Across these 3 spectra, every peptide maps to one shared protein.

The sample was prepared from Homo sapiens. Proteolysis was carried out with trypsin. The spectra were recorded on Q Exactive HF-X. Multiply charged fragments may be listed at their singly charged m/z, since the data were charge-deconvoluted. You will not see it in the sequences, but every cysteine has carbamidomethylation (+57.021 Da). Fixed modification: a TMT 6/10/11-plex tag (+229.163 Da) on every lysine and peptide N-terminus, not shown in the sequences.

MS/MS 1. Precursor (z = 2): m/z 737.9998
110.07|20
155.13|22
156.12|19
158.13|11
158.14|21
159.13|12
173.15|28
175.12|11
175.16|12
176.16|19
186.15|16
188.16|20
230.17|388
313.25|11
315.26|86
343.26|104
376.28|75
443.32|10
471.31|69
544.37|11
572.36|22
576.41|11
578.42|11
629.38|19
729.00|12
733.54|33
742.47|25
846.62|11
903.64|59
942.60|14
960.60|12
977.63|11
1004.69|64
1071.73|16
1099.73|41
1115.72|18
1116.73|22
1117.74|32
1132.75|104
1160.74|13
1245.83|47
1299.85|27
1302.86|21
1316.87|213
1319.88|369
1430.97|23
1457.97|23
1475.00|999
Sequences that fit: {"IQTGLKK": "confident"}
Ion assignments: 230.17 tag ion | 315.26 a1 | 343.26 b1 | 376.28 y1 | 443.32 a2 | 471.31 b2 | 544.37 a3 | 572.36 b3 | 629.38 b4 | 729.00 p-18^2+ | 733.54 y2 | 742.47 b5 | 846.62 y3 | 903.64 y4 | 1004.69 y5 | 1071.73 a6 | 1099.73 b6 | 1115.72 y6-17 | 1116.73 y6-17 13C | 1132.75 y6 | 1475.00 p

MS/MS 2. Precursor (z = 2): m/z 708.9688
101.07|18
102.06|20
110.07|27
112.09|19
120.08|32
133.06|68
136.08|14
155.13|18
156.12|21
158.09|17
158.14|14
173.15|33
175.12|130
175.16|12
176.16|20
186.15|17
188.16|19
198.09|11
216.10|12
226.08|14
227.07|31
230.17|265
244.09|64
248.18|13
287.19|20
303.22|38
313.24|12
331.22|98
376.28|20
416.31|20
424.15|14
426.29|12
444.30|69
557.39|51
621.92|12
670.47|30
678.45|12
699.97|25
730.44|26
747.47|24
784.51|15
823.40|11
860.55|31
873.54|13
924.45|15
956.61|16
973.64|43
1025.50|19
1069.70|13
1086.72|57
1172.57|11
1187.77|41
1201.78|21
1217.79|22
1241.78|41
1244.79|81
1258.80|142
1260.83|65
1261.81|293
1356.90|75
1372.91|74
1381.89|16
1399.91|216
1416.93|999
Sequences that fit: {"TILLNTKR": "confident"}
Ion assignments: 112.09 immonium R-17 | 158.09 y1-17 | 175.12 y1 | 230.17 tag ion | 303.22 a1 | 331.22 b1 | 416.31 a2 | 426.29 b2-18 | 444.30 b2 | 557.39 b3 | 621.92 b7^2+ | 670.47 b4 | 699.97 p-18^2+ | 730.44 y4-17 | 747.47 y4 | 784.51 b5 | 860.55 y5 | 956.61 y6-17 | 973.64 y6 | 1069.70 y7-17 | 1086.72 y7 | 1416.93 p

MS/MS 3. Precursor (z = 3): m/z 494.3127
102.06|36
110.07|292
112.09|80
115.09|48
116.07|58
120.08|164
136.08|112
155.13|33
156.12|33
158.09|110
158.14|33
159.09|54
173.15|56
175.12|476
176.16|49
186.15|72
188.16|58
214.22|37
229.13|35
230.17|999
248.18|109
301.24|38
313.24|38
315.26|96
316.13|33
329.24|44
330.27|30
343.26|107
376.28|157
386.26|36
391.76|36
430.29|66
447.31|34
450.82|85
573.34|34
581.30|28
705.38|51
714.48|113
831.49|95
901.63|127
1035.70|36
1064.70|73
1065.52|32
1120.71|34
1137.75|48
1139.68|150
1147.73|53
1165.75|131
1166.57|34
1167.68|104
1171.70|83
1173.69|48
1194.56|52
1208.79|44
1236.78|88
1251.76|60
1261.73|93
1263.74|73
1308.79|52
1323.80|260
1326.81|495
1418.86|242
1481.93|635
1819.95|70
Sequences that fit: {"ISLKYTAAR": "confident"}
Ion assignments: 112.09 immonium R-17 | 136.08 immonium Y | 158.09 y1-17 | 175.12 y1 | 229.13 y2-17 | 230.17 tag ion | 315.26 a1 | 343.26 b1 | 430.29 b2 | 450.82 b4^2+ | 581.30 y5

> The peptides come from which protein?
Ras GTPase-activating-like protein IQGAP1 (IQGAP1, P46940).